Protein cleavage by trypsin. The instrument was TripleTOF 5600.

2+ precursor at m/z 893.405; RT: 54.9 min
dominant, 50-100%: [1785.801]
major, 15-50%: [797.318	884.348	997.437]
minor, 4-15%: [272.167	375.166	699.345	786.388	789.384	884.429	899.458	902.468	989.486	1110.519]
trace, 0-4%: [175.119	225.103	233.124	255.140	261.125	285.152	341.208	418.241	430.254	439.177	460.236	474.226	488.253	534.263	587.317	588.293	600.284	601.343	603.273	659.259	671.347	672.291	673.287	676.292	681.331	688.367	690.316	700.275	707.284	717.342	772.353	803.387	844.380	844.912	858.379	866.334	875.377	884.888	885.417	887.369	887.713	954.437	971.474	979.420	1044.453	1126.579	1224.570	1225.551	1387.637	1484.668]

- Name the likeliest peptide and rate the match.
  VSDPYNILSPSSSS(ph)PR
ID confidence: highly likely, 85%
Alternative assignments: VSDPYNILSPSS(ph)SSPR - less likely, 5%
Positional isomers that this scan does not fully resolve.

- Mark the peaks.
  y1 = 175.119; y2-NH3 = 255.140; internal PY = 261.125; y2 = 272.167; internal PYN = 375.166; y3 = 439.177; internal PYNI = 488.253; b6-NH3 = 659.259; b6 = 676.292; internal PYNILS = 688.367; y7-H3PO4 = 699.345; y6 = 700.275; b7-NH3 = 772.353; y8-H3PO4 = 786.388; b7 = 789.384; y7 = 797.318; y8-H2O = 866.334; y8 = 884.348; parent-NH3++ = 884.888; y9-H3PO4 = 899.458; b8 = 902.468; b9-H2O = 971.474; y9-H2O = 979.420; b9 = 989.486; y9 = 997.437; y10 = 1110.519; y11-H3PO4 = 1126.579; y11 = 1224.570; y12 = 1387.637; y13 = 1484.668; parent = 1785.801

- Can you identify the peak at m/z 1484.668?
  m/z 1484.668 is assigned as y13, that is, the last 13 residues (PYNILSPSSSSPR), charge 1+.